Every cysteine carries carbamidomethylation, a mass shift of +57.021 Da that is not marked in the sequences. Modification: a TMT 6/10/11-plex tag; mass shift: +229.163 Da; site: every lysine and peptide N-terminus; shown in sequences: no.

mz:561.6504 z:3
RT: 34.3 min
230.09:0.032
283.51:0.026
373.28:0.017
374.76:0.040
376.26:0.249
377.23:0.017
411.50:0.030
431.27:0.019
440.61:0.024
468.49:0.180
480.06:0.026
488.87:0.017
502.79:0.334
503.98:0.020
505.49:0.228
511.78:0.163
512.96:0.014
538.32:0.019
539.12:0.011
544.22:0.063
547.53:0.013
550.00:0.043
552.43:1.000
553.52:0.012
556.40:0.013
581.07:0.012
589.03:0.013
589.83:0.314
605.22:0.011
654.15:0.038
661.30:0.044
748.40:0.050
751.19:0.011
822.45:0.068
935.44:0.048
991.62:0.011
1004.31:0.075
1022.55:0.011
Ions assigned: 376.26 (y1 +K), 505.49 (y2 +E), 661.30 (y4 +VG), 748.40 (y5 +S), 374.76 (y5++), 822.45 (b5), 935.44 (b6 +I), 468.49 (b6++), 1022.55 (b7 +S), 511.78 (b7++), 589.83 (b9++ +VG), 544.22 (y3-H2O), 502.79 (b7-H2O++), 552.43 (b8-H2O++), 377.23 (y1 iso1)
Call: QYTEAISVGEK
Est. probability: 0.99
Modifications: only the fixed ones | Chemical formula: C69[13C]8H125N15[15N]2O24 | Calculated mass: 1681.9292 Da | Error: +0.1 ppm | Share of listed intensity explained: 85% | Bonds covered: 5 of 10 | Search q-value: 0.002 | Order not fixed by the main ion series: Q1-A5, V8-G9

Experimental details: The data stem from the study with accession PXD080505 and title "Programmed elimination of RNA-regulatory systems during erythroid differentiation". Organisms in this study: Homo sapiens and Mus musculus. Recorded for this sample: material: sorted blood reticulocytes; method: TMT multiplexed, SPS-MS3 with FAIMS; fraction: BPRP fraction 02. The proteins were cleaved with trypsin. Fragmentation was done with CID. Fragment masses are of low resolution, good to about 0.5 m/z.